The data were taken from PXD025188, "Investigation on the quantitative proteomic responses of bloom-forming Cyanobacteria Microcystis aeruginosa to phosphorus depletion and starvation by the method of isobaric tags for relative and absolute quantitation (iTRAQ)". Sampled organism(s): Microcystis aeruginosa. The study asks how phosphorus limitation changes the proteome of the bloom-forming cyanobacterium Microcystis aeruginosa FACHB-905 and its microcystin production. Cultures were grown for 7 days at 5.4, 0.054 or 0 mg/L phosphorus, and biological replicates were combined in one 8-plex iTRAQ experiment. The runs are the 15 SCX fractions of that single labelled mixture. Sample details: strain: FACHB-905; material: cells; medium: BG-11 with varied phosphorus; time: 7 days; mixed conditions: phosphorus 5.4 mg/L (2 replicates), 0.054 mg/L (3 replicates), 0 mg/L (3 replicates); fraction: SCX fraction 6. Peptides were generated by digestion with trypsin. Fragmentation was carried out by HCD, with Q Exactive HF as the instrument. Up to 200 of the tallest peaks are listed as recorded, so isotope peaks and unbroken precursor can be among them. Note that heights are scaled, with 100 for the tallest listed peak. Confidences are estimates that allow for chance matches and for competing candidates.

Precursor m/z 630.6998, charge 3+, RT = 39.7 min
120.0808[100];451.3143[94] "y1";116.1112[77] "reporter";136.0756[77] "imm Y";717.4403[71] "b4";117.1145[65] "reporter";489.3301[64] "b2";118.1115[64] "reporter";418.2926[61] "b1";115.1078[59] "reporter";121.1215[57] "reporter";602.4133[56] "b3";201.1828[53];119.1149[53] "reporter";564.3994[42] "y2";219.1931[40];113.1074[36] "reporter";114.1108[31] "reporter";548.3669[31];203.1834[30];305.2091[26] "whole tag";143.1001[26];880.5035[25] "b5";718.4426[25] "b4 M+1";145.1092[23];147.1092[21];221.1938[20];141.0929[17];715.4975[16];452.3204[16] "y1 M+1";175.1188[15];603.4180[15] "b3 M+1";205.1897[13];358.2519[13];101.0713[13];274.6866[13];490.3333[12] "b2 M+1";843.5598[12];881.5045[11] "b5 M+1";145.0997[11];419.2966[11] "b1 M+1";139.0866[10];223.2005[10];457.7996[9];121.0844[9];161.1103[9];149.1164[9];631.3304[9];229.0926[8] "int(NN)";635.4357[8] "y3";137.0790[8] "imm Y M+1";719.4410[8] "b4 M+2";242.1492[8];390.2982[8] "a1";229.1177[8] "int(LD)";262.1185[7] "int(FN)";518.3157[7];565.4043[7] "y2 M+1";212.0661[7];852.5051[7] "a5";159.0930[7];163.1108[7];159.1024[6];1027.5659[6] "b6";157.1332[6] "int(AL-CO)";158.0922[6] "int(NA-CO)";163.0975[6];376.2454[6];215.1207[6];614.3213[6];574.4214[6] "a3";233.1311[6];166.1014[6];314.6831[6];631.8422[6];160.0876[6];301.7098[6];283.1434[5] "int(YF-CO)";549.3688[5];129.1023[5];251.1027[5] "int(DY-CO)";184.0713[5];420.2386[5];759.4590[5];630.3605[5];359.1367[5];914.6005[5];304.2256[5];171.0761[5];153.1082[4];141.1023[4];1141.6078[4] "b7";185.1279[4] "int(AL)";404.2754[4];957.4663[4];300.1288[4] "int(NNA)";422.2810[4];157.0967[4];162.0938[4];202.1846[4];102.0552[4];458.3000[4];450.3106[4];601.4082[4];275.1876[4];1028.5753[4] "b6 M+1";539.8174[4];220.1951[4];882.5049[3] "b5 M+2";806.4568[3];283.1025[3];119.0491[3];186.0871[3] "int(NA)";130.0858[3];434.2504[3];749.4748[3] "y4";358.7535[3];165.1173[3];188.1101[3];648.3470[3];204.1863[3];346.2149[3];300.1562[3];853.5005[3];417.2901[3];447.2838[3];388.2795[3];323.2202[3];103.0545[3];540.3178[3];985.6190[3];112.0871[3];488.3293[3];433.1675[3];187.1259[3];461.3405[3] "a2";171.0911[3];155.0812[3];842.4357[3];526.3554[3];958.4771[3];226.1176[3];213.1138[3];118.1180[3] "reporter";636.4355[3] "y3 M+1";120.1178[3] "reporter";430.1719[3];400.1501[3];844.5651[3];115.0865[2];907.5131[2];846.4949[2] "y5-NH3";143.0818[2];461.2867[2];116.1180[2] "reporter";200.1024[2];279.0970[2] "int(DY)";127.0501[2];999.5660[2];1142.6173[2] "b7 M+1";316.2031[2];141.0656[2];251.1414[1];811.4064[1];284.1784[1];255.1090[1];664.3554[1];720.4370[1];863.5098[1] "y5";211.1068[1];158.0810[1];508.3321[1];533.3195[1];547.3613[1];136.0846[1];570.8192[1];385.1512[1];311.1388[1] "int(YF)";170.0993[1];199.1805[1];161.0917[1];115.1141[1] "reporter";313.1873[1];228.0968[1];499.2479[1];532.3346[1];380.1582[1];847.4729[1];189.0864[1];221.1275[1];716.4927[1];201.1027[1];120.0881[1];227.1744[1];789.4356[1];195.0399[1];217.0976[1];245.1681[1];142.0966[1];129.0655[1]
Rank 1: (itraq8)-LALDYFNNALK(itraq8)
Conf.: firm
Elemental formula: C74[13C]14H140N20[15N]2O23 | Monoisotopic mass: 1889.0872 Da | Precursor error: -5.1 ppm | Explained intensity: 57% | Backbone bonds with an ion: 10 of 10 | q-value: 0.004 | Protein match: Tetratricopeptide TPR_2 (MAE_53600, B0JYE4) | Organism: Microcystis aeruginosa | Residues whose order the peaks leave open: none